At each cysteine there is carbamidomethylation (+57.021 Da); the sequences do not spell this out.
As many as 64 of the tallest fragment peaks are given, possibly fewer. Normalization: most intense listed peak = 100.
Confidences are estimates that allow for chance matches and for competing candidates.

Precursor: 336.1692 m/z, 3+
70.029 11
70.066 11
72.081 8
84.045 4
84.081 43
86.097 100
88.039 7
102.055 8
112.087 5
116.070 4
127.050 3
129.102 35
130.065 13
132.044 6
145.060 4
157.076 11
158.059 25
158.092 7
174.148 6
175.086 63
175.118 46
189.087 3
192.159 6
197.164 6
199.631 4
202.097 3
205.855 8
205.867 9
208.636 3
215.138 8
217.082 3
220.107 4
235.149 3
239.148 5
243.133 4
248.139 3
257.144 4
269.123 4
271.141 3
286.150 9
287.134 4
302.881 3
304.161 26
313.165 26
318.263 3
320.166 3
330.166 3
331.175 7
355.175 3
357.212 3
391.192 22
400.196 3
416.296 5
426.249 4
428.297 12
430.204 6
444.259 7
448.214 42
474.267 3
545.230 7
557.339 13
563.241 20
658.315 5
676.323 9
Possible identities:
  W[+15.9949]KIDGSER (65%)
  KW[+15.9949]IDGSER (5%)
  anything else (30%)
Two adjacent residues could be the other way round.
Neutral mass: 1005.486 Da
Annotated peaks, assuming the first: 86.097: Imm-L/I | 175.086: a1 | 175.118: y1 | 84.081: Imm-K-NH3 | 448.214: y4 | 313.165: b2-H2O | 304.161: y2 | 391.192: y3 | 563.241: y5 | 676.323: y6 | 286.150: y2-H2O | 102.055: Imm-E | 444.259: b3 | 331.175: b2 | 545.230: y5-H2O | 158.092: y1-NH3 | 88.039: Imm-D | 430.204: y4-H2O | 112.087: Imm-R-NH3 | 658.315: y6-H2O | 287.134: y2-NH3 | 145.060: GS internal | 84.045: Imm-E-H2O | 426.249: b3-H2O | 271.141: b4-H2O 2+ | 330.166: precursor-H2O 3+ | 189.087: SE-CO internal | 217.082: SE internal | 357.212: KID internal | 127.050: GS-H2O internal

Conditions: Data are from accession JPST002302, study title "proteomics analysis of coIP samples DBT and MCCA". The sample derives from Mus musculus. Recorded for this sample: genotype: wild type; treatment: IgG control pull-down. For digestion, trypsin was used. The spectra come from Q Exactive, and fragmentation was by HCD.